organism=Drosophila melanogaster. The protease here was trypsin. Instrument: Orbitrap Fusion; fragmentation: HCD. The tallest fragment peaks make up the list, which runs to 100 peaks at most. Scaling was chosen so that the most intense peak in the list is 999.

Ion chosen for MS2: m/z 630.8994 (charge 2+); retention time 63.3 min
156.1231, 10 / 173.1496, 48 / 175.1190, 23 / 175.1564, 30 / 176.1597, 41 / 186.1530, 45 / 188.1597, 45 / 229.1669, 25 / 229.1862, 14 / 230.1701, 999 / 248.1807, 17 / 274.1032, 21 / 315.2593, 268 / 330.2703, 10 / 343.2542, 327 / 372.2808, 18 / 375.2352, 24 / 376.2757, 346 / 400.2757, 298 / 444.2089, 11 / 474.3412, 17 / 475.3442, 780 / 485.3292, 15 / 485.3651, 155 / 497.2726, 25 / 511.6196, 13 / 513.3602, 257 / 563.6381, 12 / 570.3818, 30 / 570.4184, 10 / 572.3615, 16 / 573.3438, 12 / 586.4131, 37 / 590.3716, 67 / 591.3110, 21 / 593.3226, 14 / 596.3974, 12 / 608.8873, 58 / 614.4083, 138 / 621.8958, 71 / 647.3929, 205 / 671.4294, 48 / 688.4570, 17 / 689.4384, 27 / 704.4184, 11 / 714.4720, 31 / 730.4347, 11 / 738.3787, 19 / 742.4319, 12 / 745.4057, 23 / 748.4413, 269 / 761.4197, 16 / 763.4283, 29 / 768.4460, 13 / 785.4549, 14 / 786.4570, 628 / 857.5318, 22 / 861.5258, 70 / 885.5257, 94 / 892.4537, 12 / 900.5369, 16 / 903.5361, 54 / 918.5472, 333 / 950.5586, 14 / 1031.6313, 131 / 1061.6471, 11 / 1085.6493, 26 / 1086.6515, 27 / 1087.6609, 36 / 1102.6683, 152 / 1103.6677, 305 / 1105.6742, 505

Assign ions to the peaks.
376.2757 is y1+ +K(tmt) | 475.3442 is y2+ +V | 590.3716 is y3+ +D | 647.3929 is y4+ +G | 748.4413 is y5+ +T | 861.5258 is y6+ +L | 918.5472 is y7+ +G | 343.2542 is b1+ +(tmt)-L | 400.2757 is b2+ +G | 513.3602 is b3+ +L | 614.4083 is b4+ +T | 671.4294 is b5+ +G | 786.4570 is b6+ +D | 885.5257 is b7+ +V | 572.3615 is y3-H2O+ | 573.3438 is y3-NH3+ | 730.4347 is y5-H2O+ | 900.5369 is y7-H2O+ | 596.3974 is b4-H2O+ | 768.4460 is b6-H2O+ | 315.2593 is a1+ | 372.2808 is a2+ | 485.3651 is a3+ | 586.4131 is a4+ | 857.5318 is a7+ | 621.8958 is parent-H2O++ | 274.1032 is int(TGD) | 230.1701 is whole tag

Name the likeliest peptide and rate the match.
(tmt)-LGLTGDVK(tmt), 0.99

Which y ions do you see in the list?
y1, y2, y3, y4, y5, y6 and y7.

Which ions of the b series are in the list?
b1, b2, b3, b4, b5, b6 and b7.